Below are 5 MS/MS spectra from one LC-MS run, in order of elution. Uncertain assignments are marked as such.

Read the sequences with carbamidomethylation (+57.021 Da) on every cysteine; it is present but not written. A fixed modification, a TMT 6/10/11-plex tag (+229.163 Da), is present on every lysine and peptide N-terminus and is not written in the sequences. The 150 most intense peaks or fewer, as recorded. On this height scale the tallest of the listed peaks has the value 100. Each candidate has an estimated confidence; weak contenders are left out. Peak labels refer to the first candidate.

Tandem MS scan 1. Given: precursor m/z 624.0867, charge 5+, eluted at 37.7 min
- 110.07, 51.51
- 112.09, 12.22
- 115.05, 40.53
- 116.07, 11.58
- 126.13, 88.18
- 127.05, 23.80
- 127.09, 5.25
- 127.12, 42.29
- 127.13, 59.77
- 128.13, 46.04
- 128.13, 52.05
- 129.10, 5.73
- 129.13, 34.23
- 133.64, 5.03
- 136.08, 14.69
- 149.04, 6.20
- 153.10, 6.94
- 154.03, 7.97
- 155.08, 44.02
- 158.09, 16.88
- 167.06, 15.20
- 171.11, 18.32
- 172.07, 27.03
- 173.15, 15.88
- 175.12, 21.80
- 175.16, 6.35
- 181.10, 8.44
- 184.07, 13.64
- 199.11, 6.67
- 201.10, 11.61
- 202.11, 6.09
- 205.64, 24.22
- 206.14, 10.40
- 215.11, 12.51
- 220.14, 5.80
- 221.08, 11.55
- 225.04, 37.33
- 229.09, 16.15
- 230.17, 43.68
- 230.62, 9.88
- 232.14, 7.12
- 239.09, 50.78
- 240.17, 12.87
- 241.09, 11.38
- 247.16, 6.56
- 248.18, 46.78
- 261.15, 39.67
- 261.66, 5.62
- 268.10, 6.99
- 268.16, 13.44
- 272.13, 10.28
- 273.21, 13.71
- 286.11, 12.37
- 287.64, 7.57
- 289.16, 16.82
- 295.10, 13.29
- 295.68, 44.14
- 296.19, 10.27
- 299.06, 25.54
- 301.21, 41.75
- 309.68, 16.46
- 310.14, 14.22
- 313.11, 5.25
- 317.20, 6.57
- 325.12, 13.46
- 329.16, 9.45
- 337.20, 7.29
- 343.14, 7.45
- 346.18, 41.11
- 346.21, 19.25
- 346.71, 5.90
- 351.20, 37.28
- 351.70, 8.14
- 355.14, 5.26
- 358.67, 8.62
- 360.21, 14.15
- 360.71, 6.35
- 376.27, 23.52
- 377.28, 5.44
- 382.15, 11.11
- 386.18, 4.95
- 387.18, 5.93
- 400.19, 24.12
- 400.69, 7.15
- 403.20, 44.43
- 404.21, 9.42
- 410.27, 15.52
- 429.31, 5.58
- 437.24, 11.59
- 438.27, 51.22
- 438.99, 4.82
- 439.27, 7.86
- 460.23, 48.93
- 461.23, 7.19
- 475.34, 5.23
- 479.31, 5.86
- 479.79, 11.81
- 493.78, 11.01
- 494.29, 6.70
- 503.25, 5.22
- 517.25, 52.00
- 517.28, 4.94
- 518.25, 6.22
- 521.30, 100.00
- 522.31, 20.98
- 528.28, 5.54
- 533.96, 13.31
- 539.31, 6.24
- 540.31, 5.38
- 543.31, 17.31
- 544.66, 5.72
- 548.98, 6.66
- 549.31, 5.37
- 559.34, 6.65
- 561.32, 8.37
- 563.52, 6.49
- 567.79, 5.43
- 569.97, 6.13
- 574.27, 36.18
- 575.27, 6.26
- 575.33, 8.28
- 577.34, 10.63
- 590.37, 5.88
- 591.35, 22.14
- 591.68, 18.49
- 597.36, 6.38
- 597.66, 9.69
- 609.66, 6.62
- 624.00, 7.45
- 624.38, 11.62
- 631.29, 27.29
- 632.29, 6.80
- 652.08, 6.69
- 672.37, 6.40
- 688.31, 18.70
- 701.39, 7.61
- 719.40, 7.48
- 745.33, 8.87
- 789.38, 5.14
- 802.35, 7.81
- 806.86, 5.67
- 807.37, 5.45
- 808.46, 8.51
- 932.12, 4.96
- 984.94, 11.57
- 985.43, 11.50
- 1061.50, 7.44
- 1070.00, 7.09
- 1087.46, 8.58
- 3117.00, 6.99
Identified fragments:
  175.12 y1 +R
  232.14 y2 +G
  289.16 y3 +G
  346.18 y4 +G
  403.20 y5 +G
  202.11 y5++
  460.23 y6 +G
  230.62 y6++
  517.25 y7 +G
  574.27 y8 +G
  287.64 y8++
  631.29 y9 +G
  688.31 y10 +G
  745.33 y11 +G
  802.35 y12 +G
  1087.46 y17
  301.21 b1 +A
  438.27 b2 +H
  310.14 b3++ +T[+79.9663]
  358.67 b4++ +P
  158.09 y1-NH3
  215.11 y2-NH3
  272.13 y3-NH3
  329.16 y4-NH3
  386.18 y5-NH3
  521.30 b3-H3PO4
  261.15 b3-H3PO4++
  309.68 b4-H3PO4++
  719.40 b5-H3PO4
  360.21 b5-H3PO4++
  400.19 b5-H2O++
  437.24 b7-H3PO4++
  493.78 b8-H3PO4++
  273.21 a1
  410.27 a2
  115.05 int(GG)
  127.09 int(PG-CO)
  155.08 int(PG)
  171.11 int(GI)
  172.07 int(GGG)
  181.10 int(PT-H2O)
  199.11 int(PT)
  229.09 int(GGGG)
  268.16 int(PGI)
  110.07 imm(H)
  112.09 imm(R-NH3)
  136.08 imm(Y)
  230.17 cleaved tag
  126.13 tag reporter
  127.12 tag reporter
  127.13 tag reporter
  128.13 tag reporter
  128.13 tag reporter
  129.13 tag reporter
  261.66 b3-H3PO4++ isotope
  360.71 b5-H3PO4++ isotope
  400.69 b5-H2O++ isotope
  404.21 y5 isotope
  439.27 b2 isotope
  461.23 y6 isotope
  494.29 b8-H3PO4++ isotope
  518.25 y7 isotope
  522.31 b3-H3PO4 isotope
  575.27 y8 isotope
  632.29 y9 isotope
Peptide call: AHT[+79.9663]PTPGIYM[+15.9949]GRPTHSGGGGGGGGGGGGGGGGR
Reliability: 98%
Molecular formula: C121[13C]4H196N44[15N]O45PS | Theoretical neutral mass: 3115.3995 Da | Precursor error: -0.8 ppm | Explained intensity: 61% | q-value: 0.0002 | Protein's organism: Homo sapiens

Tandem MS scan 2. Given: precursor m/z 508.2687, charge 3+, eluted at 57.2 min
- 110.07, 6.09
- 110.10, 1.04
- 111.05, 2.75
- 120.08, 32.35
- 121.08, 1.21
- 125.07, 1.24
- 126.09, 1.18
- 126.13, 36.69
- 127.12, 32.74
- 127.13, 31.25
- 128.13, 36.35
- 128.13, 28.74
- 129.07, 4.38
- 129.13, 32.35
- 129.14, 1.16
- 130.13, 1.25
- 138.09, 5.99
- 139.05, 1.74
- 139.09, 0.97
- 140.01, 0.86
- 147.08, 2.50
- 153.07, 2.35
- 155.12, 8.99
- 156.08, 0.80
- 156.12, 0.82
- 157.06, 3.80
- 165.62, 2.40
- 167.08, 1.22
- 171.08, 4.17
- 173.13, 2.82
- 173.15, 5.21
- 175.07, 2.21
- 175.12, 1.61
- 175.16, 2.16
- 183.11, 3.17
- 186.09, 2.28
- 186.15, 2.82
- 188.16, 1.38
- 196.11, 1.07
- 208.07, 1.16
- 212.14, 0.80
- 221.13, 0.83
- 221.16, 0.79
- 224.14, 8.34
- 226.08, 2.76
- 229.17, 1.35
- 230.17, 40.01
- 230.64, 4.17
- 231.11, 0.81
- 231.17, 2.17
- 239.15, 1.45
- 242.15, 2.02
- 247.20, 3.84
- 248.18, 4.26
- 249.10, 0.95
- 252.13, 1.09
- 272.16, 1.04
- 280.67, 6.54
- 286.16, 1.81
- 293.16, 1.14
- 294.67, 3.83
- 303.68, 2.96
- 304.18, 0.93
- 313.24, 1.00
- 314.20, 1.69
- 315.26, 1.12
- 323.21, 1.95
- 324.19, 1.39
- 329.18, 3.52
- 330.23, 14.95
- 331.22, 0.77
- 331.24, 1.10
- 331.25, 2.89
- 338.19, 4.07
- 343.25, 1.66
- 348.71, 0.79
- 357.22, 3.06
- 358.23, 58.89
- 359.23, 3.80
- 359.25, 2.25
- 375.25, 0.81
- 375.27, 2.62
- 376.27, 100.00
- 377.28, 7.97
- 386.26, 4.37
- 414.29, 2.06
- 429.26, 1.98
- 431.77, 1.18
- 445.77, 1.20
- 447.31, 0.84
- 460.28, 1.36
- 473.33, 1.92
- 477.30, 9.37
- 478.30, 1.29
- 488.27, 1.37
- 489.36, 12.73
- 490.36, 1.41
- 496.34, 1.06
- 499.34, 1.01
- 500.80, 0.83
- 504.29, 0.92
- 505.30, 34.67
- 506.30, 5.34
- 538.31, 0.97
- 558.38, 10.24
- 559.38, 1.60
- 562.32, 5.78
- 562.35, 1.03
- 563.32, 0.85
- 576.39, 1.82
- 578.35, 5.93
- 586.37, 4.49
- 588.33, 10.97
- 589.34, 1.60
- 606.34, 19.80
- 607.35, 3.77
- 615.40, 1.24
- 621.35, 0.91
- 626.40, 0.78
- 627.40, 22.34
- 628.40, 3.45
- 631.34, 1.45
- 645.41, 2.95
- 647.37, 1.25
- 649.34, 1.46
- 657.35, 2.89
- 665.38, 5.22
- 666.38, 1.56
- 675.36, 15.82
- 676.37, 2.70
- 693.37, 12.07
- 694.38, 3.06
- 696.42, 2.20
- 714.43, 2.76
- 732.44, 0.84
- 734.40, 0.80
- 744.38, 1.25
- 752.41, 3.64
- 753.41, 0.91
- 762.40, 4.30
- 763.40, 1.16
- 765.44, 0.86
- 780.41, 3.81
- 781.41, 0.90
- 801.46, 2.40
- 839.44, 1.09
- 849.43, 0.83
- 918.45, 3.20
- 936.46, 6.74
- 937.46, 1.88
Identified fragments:
  376.27 y1 +K
  489.36 y2 +I
  576.39 y3 +S
  358.23 b1 +Q
  505.30 b2 +F
  606.34 b3 +T
  693.37 b4 +S
  780.41 b5 +S
  359.25 y1-NH3
  558.38 y3-H2O
  645.41 y4-H3PO4
  323.21 y4-H3PO4++
  732.44 y5-H3PO4
  488.27 b2-NH3
  588.33 b3-H2O
  675.36 b4-H2O
  762.40 b5-H2O
  849.43 b6-H3PO4
  936.46 b7-H3PO4
  330.23 a1
  477.30 a2
  578.35 a3
  665.38 a4
  752.41 a5
  147.08 int(SS-CO)
  157.06 int(SS-H2O)
  175.07 int(SS)
  120.08 imm(F)
  230.17 cleaved tag
  126.13 tag reporter
  127.12 tag reporter
  127.13 tag reporter
  128.13 tag reporter
  128.13 tag reporter
  129.13 tag reporter
  129.14 tag reporter
  130.13 tag reporter
  121.08 imm(F) isotope
  231.17 cleaved tag isotope
  331.24 a1 isotope
  359.23 b1 isotope
  377.28 y1 isotope
  478.30 a2 isotope
  490.36 y2 isotope
  506.30 b2 isotope
  559.38 y3-H2O isotope
  589.34 b3-H2O isotope
  607.35 b3 isotope
  666.38 a4 isotope
  676.37 b4-H2O isotope
  694.38 b4 isotope
  753.41 a5 isotope
  763.40 b5-H2O isotope
  781.41 b5 isotope
  937.46 b7-H3PO4 isotope
Peptide call: QFTSSS[+79.9663]SIK
Reliability: 65%
Competing matches: QFTSSSS[+79.9663]IK (confidence 30%)
Protein's organism: Homo sapiens

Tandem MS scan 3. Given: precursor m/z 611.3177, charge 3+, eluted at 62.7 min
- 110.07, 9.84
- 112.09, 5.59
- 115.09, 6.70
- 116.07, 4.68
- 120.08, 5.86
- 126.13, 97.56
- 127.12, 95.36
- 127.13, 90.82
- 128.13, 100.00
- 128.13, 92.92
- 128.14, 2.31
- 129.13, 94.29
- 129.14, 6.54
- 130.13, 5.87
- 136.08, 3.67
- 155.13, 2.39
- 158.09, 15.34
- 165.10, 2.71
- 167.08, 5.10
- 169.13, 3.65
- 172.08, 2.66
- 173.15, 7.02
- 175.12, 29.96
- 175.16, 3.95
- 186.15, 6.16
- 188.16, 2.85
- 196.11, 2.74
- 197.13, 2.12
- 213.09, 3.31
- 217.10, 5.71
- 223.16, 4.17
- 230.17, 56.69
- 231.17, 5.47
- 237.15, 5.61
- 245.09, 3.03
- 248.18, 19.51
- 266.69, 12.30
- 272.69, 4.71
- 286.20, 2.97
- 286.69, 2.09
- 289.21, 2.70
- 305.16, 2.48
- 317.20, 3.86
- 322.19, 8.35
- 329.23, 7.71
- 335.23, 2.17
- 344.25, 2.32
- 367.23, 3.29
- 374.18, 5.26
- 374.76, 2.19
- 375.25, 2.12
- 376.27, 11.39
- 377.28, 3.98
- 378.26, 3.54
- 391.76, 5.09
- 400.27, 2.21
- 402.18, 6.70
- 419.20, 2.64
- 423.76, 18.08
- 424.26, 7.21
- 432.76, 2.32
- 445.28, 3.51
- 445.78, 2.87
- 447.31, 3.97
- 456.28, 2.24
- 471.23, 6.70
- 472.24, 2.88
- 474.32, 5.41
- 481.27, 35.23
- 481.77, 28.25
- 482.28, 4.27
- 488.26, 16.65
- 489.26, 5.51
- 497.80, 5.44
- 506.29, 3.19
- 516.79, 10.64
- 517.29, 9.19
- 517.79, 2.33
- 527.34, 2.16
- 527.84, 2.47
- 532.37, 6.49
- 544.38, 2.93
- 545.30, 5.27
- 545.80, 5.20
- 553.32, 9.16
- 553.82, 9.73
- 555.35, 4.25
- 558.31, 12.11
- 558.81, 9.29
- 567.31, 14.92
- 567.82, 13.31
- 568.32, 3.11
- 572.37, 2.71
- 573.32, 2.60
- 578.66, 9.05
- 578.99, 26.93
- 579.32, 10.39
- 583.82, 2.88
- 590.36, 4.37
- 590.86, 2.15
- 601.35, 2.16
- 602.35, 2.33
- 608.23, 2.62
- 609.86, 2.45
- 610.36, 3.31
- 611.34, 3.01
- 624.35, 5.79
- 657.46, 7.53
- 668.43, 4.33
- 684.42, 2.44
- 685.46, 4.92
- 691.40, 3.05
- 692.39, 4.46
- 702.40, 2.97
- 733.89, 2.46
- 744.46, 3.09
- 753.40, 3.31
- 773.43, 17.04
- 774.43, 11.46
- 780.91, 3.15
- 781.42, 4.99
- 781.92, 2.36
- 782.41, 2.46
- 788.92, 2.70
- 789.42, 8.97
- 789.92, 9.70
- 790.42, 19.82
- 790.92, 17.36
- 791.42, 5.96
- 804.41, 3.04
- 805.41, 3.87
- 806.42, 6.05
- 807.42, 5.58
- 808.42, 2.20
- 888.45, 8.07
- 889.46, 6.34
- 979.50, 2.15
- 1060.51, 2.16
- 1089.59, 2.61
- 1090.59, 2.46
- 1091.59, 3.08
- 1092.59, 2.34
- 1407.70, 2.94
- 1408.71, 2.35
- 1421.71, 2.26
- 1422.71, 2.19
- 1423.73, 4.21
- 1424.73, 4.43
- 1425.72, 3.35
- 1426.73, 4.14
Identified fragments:
  175.12 y1 +R
  322.19 y2 +F
  317.20 b1 +S
  423.76 b4++ +KGD
  481.27 b5++ +D
  516.79 b6++ +A
  567.31 b7++ +T
  158.09 y1-NH3
  305.16 y2-NH3
  196.11 y3-H3PO4++
  488.26 y4-H3PO4
  601.35 y5-H3PO4
  702.40 y6-H3PO4
  773.43 y7-H3PO4
  888.45 y8-H3PO4
  1060.51 y10-H3PO4
  558.31 b7-H2O++
  289.21 a1
  578.66 p-H3PO4+++
  112.09 imm(R-NH3)
  120.08 imm(F)
  230.17 cleaved tag
  126.13 tag reporter
  127.12 tag reporter
  127.13 tag reporter
  128.13 tag reporter
  128.13 tag reporter
  128.14 tag reporter
  129.13 tag reporter
  129.14 tag reporter
  130.13 tag reporter
  231.17 cleaved tag isotope
  424.26 b4++ isotope
  481.77 b5++ isotope
  482.28 b5++ 2nd isotope
  489.26 y4-H3PO4 isotope
  517.29 b6++ isotope
  517.79 b6++ 2nd isotope
  558.81 b7-H2O++ isotope
  567.82 b7++ isotope
  568.32 b7++ 2nd isotope
  774.43 y7-H3PO4 isotope
  889.46 y8-H3PO4 isotope
Peptide call: SKGDDATLPS[+79.9663]FR
Reliability: 95%
Molecular formula: C71[13C]8H129N18[15N]2O27P | Theoretical neutral mass: 1830.9283 Da | Precursor error: +1.6 ppm | Explained intensity: 65% | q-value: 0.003 | Protein's organism: Homo sapiens

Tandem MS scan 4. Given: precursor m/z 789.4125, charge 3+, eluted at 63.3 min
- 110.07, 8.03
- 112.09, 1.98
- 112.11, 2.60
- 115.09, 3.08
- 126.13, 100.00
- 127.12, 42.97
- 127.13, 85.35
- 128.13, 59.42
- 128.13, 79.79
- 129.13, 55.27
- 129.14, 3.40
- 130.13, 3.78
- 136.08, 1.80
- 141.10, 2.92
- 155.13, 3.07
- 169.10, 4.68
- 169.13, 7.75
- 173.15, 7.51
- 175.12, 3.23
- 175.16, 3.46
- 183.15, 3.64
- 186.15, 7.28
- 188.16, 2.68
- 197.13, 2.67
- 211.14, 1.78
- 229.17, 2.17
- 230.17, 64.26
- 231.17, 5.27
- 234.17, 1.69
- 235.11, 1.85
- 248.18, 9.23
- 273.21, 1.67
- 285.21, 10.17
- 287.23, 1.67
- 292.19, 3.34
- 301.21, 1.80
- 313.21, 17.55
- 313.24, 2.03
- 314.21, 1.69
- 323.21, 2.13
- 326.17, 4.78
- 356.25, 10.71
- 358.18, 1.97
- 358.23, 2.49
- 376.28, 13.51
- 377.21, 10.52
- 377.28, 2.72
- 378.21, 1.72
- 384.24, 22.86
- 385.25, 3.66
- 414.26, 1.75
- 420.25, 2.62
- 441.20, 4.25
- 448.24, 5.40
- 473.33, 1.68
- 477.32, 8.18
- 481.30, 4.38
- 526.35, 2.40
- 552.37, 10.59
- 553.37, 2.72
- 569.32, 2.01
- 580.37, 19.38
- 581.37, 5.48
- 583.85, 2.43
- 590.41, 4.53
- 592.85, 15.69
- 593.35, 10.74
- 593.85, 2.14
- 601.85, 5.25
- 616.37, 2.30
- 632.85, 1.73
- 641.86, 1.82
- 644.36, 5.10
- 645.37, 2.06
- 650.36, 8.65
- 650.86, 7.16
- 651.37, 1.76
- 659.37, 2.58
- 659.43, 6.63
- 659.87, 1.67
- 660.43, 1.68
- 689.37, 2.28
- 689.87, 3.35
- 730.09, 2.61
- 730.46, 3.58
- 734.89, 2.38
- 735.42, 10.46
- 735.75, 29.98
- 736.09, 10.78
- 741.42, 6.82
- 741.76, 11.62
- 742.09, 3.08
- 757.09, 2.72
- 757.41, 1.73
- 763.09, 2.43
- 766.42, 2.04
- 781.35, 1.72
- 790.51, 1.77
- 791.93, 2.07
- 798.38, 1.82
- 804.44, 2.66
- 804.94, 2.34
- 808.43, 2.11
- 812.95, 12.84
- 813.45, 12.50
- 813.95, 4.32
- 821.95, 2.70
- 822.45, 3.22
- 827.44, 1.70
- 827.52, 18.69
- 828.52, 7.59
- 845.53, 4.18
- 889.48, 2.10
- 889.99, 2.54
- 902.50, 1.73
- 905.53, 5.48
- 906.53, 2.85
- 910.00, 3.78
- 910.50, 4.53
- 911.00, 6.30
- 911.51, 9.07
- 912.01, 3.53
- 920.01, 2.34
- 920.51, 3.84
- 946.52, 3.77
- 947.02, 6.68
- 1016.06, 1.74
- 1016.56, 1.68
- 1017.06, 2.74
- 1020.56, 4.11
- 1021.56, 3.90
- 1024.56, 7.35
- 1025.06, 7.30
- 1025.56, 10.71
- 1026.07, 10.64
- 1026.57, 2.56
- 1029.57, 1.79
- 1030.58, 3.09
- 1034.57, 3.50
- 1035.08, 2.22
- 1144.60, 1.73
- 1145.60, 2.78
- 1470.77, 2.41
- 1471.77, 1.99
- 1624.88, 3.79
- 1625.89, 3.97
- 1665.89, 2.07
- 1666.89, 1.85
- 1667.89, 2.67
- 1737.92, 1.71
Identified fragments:
  376.28 y1 +K
  477.32 y2 +T
  590.41 y3 +L
  377.21 b1 +M[+15.9949]
  448.24 b2 +A
  644.36 b4 +PV
  741.42 b5 +P
  659.43 y4-H3PO4
  730.46 y5-H3PO4
  827.52 y6-H3PO4
  414.26 y6-H3PO4++
  592.85 y9-H3PO4++
  650.36 y10-H3PO4++
  1624.88 y13-H3PO4
  812.95 y13-H3PO4++
  911.00 y15-H3PO4++
  946.52 y16-H3PO4++
  384.24 b2-CH4SO
  481.30 b3-CH4SO
  580.37 b4-CH4SO
  790.51 b6-CH4SO
  905.53 b7-CH4SO
  1020.56 b8-CH4SO
  420.25 a2
  616.37 a4
  326.17 int(PLD)
  358.18 int(SNR)
  441.20 int(PLDD)
  112.09 imm(R-NH3)
  230.17 cleaved tag
  126.13 tag reporter
  127.12 tag reporter
  127.13 tag reporter
  128.13 tag reporter
  128.13 tag reporter
  129.13 tag reporter
  129.14 tag reporter
  130.13 tag reporter
  231.17 cleaved tag isotope
  377.28 y1 isotope
  378.21 b1 isotope
  385.25 b2-CH4SO isotope
  581.37 b4-CH4SO isotope
  593.35 y9-H3PO4++ isotope
  593.85 y9-H3PO4++ 2nd isotope
  645.37 b4 isotope
  650.86 y10-H3PO4++ isotope
  651.37 y10-H3PO4++ 2nd isotope
  660.43 y4-H3PO4 isotope
  813.45 y13-H3PO4++ isotope
  813.95 y13-H3PO4++ 2nd isotope
  828.52 y6-H3PO4 isotope
  906.53 b7-CH4SO isotope
  911.51 y15-H3PO4++ isotope
  912.01 y15-H3PO4++ 2nd isotope
  947.02 y16-H3PO4++ isotope
  1021.56 b8-CH4SO isotope
  1625.89 y13-H3PO4 isotope
Peptide call: M[+15.9949]APVPLDDSNRPAS[+79.9663]LTK
Reliability: 95%
Molecular formula: C93[13C]8H171N24[15N]2O34PS | Theoretical neutral mass: 2365.2118 Da | Precursor error: +1.6 ppm | Explained intensity: 68% | Protein's organism: Homo sapiens

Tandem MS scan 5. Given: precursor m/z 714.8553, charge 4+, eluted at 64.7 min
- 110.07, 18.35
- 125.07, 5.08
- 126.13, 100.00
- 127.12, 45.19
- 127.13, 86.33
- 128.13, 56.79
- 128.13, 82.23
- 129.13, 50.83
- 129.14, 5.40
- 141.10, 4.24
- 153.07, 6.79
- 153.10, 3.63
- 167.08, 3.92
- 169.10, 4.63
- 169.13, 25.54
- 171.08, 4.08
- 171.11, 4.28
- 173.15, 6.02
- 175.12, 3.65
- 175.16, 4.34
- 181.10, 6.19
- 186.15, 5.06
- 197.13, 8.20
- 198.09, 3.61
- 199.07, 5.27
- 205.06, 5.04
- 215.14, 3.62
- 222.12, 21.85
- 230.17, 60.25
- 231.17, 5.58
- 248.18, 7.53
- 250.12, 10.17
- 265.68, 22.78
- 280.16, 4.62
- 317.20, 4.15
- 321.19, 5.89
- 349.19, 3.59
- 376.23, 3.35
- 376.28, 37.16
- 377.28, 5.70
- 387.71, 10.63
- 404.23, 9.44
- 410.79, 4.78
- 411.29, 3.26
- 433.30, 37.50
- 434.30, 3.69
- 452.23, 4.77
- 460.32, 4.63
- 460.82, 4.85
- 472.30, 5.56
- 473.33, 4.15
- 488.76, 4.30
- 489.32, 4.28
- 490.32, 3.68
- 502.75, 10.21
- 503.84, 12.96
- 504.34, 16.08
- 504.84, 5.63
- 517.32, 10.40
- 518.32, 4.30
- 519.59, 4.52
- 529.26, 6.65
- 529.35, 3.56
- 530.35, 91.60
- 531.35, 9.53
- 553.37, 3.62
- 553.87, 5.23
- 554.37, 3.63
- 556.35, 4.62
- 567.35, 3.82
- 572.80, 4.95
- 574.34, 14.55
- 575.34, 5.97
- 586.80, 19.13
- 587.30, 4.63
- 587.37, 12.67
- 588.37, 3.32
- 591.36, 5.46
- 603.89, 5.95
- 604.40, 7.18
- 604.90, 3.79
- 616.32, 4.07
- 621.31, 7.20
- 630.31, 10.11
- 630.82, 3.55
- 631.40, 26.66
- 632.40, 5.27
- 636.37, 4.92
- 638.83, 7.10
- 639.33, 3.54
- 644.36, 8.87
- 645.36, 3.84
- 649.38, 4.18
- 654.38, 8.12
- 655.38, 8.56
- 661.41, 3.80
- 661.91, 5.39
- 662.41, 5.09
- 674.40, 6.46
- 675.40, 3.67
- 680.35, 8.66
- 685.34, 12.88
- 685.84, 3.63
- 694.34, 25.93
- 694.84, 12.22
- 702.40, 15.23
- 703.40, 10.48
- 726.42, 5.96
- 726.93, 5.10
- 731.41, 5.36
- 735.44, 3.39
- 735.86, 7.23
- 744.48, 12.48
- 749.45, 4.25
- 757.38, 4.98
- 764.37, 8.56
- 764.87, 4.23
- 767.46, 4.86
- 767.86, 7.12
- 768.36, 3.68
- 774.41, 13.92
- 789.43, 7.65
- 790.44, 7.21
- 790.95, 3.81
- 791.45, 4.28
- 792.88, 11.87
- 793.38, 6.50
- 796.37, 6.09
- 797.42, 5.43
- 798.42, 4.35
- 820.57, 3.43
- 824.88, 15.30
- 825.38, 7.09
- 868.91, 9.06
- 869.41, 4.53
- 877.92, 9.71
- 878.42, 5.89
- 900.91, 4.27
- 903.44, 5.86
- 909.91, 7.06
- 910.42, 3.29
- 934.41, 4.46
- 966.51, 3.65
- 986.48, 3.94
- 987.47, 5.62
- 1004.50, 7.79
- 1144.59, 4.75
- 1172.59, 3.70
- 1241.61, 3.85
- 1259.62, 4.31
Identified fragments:
  376.28 y1 +K
  433.30 y2 +G
  530.35 y3 +P
  265.68 y3++
  631.40 y4 +T
  744.48 y5 +L
  317.20 b1 +S
  774.41 b4 +RWD
  387.71 b4++
  903.44 b5 +E
  452.23 b5++
  1004.50 b6 +T
  502.75 b6++
  1172.59 b8 +PA
  586.80 b8++
  1259.62 b9 +S
  630.31 b9++
  694.34 b10++ +Q
  767.86 b11++ +M[+15.9949]
  796.37 b12++ +G
  824.88 b13++ +G
  321.19 b3-H2O++
  757.38 b4-NH3
  986.48 b6-H2O
  987.47 b6-NH3
  1241.61 b9-H2O
  621.31 b9-H2O++
  685.34 b10-H2O++
  909.91 b15-H3PO4++
  1144.59 a8
  141.10 int(PA-CO)
  169.10 int(PA)
  169.13 int(PV-CO)
  197.13 int(PV)
  205.06 int(M[+15.9949]G)
  215.14 int(LT)
  230.17 cleaved tag
  126.13 tag reporter
  127.12 tag reporter
  127.13 tag reporter
  128.13 tag reporter
  128.13 tag reporter
  129.13 tag reporter
  129.14 tag reporter
  231.17 cleaved tag isotope
  377.28 y1 isotope
  434.30 y2 isotope
  531.35 y3 isotope
  587.30 b8++ isotope
  630.82 b9++ isotope
  632.40 y4 isotope
  685.84 b10-H2O++ isotope
  694.84 b10++ isotope
  768.36 b11++ isotope
  825.38 b13++ isotope
  910.42 b15-H3PO4++ isotope
Peptide call: SRWDETPASQM[+15.9949]GGST[+79.9663]PVLTPGK
Reliability: 80%
Competing matches: SRWDETPASQM[+15.9949]GGS[+79.9663]TPVLTPGK (confidence 20%)
Protein's organism: Homo sapiens

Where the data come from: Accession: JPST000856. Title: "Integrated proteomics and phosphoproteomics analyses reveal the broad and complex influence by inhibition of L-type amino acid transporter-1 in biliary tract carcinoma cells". The analysed material came from Homo sapiens. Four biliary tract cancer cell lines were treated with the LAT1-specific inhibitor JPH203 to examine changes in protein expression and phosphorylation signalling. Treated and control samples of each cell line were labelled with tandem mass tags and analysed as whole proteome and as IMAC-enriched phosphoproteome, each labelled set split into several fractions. Sample details: strain: HuCCT1; material: biliary tract cancer cells; extract: IMAC phosphopeptide enrichment. The digestion used trypsin. Spectrometer: Q Exactive.